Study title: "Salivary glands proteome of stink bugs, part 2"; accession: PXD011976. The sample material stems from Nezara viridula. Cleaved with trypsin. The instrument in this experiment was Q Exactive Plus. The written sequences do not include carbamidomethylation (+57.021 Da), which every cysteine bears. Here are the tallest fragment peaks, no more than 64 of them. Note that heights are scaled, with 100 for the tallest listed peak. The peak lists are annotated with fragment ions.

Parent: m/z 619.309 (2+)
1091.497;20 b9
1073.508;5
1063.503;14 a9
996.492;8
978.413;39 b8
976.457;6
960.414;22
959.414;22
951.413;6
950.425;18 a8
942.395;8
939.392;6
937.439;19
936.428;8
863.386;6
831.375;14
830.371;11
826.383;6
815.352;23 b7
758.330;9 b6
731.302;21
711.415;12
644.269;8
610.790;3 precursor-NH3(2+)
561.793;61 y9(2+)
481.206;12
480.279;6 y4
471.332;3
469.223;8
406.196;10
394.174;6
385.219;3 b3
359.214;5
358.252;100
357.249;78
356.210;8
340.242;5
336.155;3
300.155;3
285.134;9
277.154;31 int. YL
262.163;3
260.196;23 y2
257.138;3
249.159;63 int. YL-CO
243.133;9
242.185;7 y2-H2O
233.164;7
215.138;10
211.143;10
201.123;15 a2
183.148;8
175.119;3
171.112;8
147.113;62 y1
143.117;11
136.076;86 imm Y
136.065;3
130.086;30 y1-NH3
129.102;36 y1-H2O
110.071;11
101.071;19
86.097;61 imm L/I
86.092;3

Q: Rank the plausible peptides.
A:
1) DIRDEEGYLK (very high)

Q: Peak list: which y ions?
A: y1, y2, y4 and y9.

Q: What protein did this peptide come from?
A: Band 7 domain-containing protein (NEZAVI_LOCUS2839, A0A9P0E8H8), residues 156 to 165.